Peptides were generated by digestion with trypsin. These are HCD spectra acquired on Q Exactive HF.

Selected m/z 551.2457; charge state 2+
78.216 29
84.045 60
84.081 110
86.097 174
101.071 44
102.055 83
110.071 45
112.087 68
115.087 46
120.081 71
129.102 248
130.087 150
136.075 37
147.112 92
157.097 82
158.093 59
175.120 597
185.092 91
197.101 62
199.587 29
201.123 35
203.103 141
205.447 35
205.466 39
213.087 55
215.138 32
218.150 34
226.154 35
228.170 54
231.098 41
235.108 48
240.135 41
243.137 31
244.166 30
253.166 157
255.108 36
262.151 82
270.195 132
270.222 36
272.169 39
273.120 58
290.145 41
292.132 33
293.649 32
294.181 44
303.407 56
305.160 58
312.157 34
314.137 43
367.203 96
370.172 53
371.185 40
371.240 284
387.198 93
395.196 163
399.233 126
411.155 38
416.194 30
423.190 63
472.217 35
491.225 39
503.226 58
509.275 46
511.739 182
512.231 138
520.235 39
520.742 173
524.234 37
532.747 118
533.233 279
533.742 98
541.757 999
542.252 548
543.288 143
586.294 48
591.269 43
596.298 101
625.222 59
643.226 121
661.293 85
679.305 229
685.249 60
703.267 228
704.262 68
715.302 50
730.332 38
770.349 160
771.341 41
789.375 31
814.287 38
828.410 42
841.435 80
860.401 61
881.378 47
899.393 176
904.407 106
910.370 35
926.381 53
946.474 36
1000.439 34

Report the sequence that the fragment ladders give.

The 2+ precursor ion, m/z 551.2457, has neutral mass 1100.477 Da.

y ladder, starting at 19.018 for water plus a proton, read from the C-terminus:
y1 147.112: +128.094 = K
y2 294.181: +147.069 = F
y4 509.275: +215.094 = possibly N + T, or Q + S
y5 596.298: +87.023 = S
y? 770.349: +174.051 = perhaps S + S
y? 899.393: +129.044 = E
y? 1000.439: +101.046 = T
Step from the last y ion to MH+: 101.05 = T

What the steps support is TTE<174.051>S<215.094>FK; they leave the rest open.

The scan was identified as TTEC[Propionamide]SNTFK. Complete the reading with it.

C[Propionamide] accounts for the 174.051 gap (calc. 174.046).
NT accounts for the 215.094 gap (calc. 215.091).
Whole peptide: calculated 1100.481 Da, measured 1100.477.

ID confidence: good, 90%
Assignments: y1-H2O 129.102, y7 899.393, y6 770.349, y1-NH3 130.087, b2 203.103, imm K-NH3 84.081, y5 596.298, y1 147.112, b2-H2O 185.092, imm E 102.055, imm F 120.081, imm E-H2O 84.045, y7-H2O 881.378, y4 509.275, y2 294.181, b3-H2O 314.137, y5-NH3 2+ 290.145, y8 1000.439